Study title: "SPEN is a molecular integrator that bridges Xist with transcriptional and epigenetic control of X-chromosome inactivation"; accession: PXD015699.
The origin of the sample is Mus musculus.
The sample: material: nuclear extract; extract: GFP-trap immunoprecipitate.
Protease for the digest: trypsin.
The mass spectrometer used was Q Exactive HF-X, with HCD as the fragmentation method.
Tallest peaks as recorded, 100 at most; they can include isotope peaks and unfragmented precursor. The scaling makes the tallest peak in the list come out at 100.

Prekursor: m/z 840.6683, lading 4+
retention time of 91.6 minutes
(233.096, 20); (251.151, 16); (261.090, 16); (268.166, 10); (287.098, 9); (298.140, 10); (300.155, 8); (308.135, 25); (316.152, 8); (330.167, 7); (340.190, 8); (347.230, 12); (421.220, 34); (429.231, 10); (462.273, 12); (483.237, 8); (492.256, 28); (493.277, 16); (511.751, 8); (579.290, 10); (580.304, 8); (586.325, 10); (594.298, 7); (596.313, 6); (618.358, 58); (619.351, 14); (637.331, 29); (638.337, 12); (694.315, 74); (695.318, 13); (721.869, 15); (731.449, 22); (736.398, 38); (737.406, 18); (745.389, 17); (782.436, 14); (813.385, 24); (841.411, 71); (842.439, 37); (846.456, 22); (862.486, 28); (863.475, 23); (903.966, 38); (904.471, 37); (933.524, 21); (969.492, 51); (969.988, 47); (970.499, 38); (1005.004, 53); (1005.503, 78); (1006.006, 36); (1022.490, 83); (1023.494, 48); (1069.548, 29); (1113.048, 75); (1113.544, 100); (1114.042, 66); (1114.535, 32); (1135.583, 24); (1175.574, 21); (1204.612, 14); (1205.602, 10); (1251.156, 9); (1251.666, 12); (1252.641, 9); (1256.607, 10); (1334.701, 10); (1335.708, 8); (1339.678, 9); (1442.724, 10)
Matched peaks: 347.230 is y3 +TVK | 846.456 is y14²⁺ | 903.966 is y15²⁺ +D | 969.492 is y16²⁺ +M | 1005.004 is y17²⁺ +A | 1113.048 is y19²⁺ +SE | 251.151 is b2 +HL | 493.277 is b4 +LE | 580.304 is b5 +S | 637.331 is b6 +G | 736.398 is b7 +V | 483.237 is b9²⁺ +ND | 1022.490 is b10 +G | 511.751 is b10²⁺ | 1135.583 is b11 +L | 1204.612 is b12-H2O | 287.098 is int(NDG) | 300.155 is int(LDA) | 330.167 is int(LES) | 638.337 is b6 isotope | 737.406 is b7 isotope | 904.471 is y15²⁺ isotope | 969.988 is y16²⁺ isotope | 1005.503 is y17²⁺ isotope | 1006.006 is y17²⁺ 2nd isotope | 1023.494 is b10 isotope | 1113.544 is y19²⁺ isotope | 1114.042 is y19²⁺ 2nd isotope | 1114.535 is y19²⁺ 3rd isotope
Ranking:
1. HLLESGVNDGLSEAMDELDAVQREYQLTVK 90%
Explained intensity: 55% | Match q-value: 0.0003 | Stretches of unproven order: H1-L2, L3-E4, N8-D9, S12-E13, E17-L27, T28-K30